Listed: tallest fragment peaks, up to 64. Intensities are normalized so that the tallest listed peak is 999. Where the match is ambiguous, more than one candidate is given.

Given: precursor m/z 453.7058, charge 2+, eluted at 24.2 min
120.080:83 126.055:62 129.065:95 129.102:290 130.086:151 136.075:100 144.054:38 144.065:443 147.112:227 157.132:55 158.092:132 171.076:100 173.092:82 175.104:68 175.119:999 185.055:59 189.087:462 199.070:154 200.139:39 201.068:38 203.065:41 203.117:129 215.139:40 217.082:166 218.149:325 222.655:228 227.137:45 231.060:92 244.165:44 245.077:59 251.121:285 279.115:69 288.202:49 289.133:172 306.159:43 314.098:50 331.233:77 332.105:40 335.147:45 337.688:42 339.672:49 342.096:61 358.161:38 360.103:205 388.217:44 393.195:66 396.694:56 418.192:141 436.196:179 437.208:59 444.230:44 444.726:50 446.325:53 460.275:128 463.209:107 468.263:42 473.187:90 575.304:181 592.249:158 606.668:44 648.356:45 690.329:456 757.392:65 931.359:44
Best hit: DTDDEIAK
Est. probability: 0.99
Mods: none | Monoisotopic mass: 905.3978 Da | Error: -0.8 ppm | Intensity explained: 38% | Bonds covered: 6 of 7 | Order not fixed by the main ion series: D1-T2
Identified fragments: {"189.09": "a2", "690.33": "y6", "218.15": "y2", "129.10": "y1-H2O", "147.11": "y1", "360.10": "internal-DDE", "575.30": "y5", "217.08": "b2", "199.07": "b2-H2O", "130.09": "y1-NH3", "460.28": "y4", "473.19": "internal-DDEI", "331.23": "y3", "314.10": "b3-H2O", "332.11": "b3", "200.14": "y2-H2O", "358.16": "internal-DEI"}

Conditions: The sample derives from Homo sapiens. Proteolytic enzyme: trypsin. Acquired on Q Exactive with HCD.